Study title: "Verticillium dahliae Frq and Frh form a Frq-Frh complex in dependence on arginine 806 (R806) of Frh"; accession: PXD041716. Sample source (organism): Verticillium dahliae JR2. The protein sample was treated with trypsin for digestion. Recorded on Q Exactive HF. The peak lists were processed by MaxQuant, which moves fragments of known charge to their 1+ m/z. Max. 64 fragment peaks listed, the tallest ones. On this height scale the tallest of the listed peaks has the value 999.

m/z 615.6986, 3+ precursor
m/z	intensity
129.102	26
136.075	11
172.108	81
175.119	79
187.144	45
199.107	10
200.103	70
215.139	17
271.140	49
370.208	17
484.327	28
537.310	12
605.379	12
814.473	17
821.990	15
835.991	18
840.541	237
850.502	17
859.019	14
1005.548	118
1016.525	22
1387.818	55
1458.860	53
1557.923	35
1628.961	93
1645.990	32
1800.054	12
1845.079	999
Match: [Carbamidomethyl]-AAAVAPRPVDSLRPIVR - 40%
Observed mass: 1844.074 Da
Peak labels:
  1845.079 prec
  840.541 y7
  1005.548 b10
  1628.961 y15-NH3
  172.108 a2
  175.119 y1
  200.103 b2
  1387.818 y12-NH3
  1458.860 y13-NH3
  271.140 b3
  1557.923 y14-NH3
  1645.990 y15
  484.327 y4
  835.991 b16++
  850.502 y16-NH3++
  370.208 b4
  859.019 y16++